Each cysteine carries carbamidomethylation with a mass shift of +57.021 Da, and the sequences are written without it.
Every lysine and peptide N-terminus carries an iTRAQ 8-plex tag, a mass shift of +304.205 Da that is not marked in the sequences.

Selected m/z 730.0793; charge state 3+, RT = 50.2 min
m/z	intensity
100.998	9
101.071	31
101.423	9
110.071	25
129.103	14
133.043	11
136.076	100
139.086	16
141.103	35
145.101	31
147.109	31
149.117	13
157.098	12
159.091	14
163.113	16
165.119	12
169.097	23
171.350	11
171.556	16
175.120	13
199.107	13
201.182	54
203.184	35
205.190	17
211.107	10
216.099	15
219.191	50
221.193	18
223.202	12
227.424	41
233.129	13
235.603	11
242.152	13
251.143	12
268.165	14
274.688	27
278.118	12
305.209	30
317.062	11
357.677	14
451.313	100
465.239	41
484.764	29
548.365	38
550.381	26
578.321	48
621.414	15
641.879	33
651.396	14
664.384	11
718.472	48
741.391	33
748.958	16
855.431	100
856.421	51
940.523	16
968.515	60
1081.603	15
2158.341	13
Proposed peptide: CIYNLLQSSSPAVK (almost certain, 99%)
Precursor error: -1.0 ppm
Cleavages seen: 10 of 13
Neutral mass: 2187.216 Da
Residues the ladder does not order: Q7-S10
Peak annotations: 451.313 is y_1 | 855.431 is b_4 | 136.076 is imm. Y | 968.515 is b_5 | 578.321 is b_2 | 718.472 is y_4 | 465.239 is b_1 | 741.391 is b_3 | 101.071 is imm. Q | 305.209 is intact tag | 550.381 is y_2 | 1081.603 is b_6 | 621.414 is y_3 | 268.165 is internal-PAV | 133.043 is imm. C(cam)

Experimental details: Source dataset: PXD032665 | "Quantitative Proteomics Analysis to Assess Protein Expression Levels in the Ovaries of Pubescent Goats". The sample originates from Capra hircus. Sample conditions: strain: Anhui white goat; material: ovary; itraq mix: prepubertal and pubertal ovaries. The proteins underwent trypsin digestion. Acquisition instrument: Q Exactive HF.